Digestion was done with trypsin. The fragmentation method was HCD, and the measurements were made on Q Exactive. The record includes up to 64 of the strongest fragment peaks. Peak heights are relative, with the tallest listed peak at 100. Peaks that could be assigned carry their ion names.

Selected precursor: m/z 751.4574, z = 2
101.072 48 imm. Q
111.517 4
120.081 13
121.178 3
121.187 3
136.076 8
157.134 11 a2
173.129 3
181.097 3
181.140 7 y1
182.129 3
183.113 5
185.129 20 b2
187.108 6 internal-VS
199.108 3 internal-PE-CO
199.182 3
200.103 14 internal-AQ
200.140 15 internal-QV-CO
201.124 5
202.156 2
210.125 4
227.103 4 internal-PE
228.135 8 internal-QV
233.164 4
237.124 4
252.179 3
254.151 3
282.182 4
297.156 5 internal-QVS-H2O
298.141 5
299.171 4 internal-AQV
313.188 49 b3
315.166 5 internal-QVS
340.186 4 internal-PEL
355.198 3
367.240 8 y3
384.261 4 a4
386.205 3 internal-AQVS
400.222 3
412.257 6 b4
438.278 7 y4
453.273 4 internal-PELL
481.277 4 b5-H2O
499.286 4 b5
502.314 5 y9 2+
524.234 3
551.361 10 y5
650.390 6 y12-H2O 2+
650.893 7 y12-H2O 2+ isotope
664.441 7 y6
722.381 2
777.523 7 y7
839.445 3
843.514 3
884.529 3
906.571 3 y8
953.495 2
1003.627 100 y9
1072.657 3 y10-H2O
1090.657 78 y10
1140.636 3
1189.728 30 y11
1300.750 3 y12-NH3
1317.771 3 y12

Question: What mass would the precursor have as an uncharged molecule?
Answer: From (m/z − 1.00728) × 2 we get 1500.900 Da.

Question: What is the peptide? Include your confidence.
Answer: LAQVSPELLLASVR[Label:13C(6)]
Probability correct: 99%
Alternative assignments: none found

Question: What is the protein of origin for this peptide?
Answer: Exportin-T (XPOT, O43592), residues 415 to 428.